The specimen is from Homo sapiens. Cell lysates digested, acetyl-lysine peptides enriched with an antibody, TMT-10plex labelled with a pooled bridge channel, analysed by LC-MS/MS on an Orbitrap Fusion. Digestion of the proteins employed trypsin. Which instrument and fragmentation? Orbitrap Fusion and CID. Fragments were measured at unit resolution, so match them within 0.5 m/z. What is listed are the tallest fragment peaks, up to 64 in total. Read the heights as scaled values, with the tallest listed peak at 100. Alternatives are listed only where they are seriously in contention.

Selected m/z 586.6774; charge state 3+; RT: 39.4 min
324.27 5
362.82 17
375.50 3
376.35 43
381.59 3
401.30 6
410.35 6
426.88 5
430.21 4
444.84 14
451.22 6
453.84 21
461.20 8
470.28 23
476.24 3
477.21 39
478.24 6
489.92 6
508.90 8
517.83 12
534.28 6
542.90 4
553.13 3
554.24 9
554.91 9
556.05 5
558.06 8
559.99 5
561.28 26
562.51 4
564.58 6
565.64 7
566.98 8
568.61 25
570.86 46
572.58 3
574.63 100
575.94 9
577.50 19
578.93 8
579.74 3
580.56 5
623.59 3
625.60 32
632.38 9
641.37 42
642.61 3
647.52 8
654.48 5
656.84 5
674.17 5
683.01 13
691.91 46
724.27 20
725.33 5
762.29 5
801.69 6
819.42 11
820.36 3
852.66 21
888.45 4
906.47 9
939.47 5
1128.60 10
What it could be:
  [+229.1629]-GPGLAVQSGDK[+42.0106]TK[+229.1629] - 0.99
Chemical formula: C71[13C]8H134N18[15N]2O24
Precursor error: +0.8 ppm
Explained intensity: 52%
Backbone bonds with an ion: 9 of 12
Organism: Homo sapiens
Residues whose order the peaks leave open: G1-L4
Fragment ions:
y1 376.35
y2 477.21
y3 647.52
y4 762.29
y5 819.42
y6 906.47
y6²⁺ 453.84
y7²⁺ 517.83
b4 554.24
b5 625.60
b6 724.27
b6²⁺ 362.82
b7 852.66
b7²⁺ 426.88
b8 939.47
b8²⁺ 470.28
b11²⁺ 641.37
b12²⁺ 691.91
y6-H2O²⁺ 444.84
b8-H2O²⁺ 461.20
b11-H2O²⁺ 632.38
b12-H2O²⁺ 683.01
y2+i 478.24
b6+i 725.33
y5+i 820.36